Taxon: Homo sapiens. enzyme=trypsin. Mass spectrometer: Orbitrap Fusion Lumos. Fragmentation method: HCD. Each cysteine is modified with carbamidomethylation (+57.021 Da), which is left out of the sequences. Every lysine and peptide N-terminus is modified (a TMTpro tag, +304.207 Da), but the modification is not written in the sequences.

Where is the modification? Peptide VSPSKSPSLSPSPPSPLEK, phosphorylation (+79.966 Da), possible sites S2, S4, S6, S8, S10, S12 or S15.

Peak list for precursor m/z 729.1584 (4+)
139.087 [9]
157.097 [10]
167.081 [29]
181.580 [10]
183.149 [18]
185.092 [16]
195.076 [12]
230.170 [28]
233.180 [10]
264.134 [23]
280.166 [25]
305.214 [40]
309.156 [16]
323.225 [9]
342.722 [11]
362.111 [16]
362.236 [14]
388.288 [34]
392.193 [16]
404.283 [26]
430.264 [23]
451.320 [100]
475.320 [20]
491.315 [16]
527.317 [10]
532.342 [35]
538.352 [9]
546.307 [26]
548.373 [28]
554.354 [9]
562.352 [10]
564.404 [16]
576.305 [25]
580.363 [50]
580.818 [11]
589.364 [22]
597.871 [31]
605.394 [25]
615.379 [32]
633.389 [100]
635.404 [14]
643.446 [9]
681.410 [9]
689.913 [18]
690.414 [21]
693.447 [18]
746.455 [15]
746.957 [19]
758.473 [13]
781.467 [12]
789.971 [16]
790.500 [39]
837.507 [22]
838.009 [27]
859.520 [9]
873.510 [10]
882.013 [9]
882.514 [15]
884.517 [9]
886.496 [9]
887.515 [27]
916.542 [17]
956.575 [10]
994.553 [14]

Ion(s) y7++ at 576.305 and b12++ at 882.013: match for S15, no match for S12. Looking at y7++ at 576.305, b10++ at 789.971 and b12++ at 882.013, the match is with S15, not with S10. y7++ at 576.305, b8++ at 689.913 and b10++ at 789.971 will fit S15 but will not fit S8. The site is S15: VSPSKSPSLSPSPPS(ph)PLEK.

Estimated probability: 0.99
Marked peaks: 305.214 [whole tag], 362.111 [PPS(ph) internal], 404.283 [b1], 430.264 [y5-H3PO4++], 451.320 [y1], 491.315 [b2], 527.317 [y7-H3PO4++], 554.354 [b5++], 562.352 [y2-H2O], 576.305 [y7++], 580.363 [y2], 597.871 [b6++], 689.913 [b8++], 690.414 [b8++ 13C], 693.447 [y3], 746.455 [b9++], 746.957 [b9++ 13C], 789.971 [b10++], 790.500 [y4], 859.520 [y5-H3PO4], 882.013 [b12++], 882.514 [b12++ 13C], 956.575 [y6-H3PO4]